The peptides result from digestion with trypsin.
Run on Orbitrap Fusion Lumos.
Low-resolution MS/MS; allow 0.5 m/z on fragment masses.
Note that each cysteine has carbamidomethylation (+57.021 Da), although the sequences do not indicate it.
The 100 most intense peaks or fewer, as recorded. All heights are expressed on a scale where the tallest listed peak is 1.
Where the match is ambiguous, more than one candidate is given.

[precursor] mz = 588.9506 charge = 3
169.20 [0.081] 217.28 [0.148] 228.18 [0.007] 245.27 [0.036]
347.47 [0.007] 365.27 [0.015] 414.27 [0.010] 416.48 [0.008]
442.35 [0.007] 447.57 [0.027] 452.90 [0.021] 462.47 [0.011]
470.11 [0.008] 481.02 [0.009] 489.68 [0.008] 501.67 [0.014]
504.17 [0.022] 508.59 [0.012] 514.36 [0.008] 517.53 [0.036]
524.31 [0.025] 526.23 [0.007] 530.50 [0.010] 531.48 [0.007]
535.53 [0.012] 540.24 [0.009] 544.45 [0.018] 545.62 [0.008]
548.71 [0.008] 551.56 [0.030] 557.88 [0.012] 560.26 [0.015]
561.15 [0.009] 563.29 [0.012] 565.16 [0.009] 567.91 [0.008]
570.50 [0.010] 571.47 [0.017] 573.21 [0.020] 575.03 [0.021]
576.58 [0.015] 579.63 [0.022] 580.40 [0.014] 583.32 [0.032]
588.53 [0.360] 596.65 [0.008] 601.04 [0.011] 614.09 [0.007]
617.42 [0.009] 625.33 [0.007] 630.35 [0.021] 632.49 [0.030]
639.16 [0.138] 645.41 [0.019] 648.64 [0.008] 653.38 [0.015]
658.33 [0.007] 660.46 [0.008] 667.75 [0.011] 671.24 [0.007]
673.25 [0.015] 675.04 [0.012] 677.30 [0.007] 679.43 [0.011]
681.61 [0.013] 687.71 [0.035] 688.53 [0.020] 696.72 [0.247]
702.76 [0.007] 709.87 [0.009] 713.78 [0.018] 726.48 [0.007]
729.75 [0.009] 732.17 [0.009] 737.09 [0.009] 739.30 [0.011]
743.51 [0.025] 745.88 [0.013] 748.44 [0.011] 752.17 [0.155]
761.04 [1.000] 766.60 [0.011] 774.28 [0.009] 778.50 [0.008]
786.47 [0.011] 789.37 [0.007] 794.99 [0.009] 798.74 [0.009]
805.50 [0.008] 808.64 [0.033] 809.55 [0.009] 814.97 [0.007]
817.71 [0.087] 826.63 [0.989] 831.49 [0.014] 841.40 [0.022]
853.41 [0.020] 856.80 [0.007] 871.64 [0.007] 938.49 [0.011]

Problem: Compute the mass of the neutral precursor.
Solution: A neutral mass of 1763.830 Da follows from (m/z − 1.00728) × 3.

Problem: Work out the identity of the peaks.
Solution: 452.90 -> y7++ | 517.53 -> y8++ | 639.16 -> y10++ | 696.72 -> y11++ | 761.04 -> y12++ | 826.63 -> y13++ | 551.56 -> y13+++ | 245.27 -> b2 | 575.03 -> b9++ | 217.28 -> a2 or y2-NH3 | 752.17 -> y12-H2O++ or y12-NH3++ | 817.71 -> y13-H2O++ or y13-NH3++

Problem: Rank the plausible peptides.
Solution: IMEDNEERMNRLSK (confidence 99%)

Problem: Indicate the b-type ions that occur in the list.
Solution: b2 and b9.

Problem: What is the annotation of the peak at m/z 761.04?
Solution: That's y12++ at m/z 761.04, in other words the last 12 residues (EDNEERMNRLSK), charge 2+.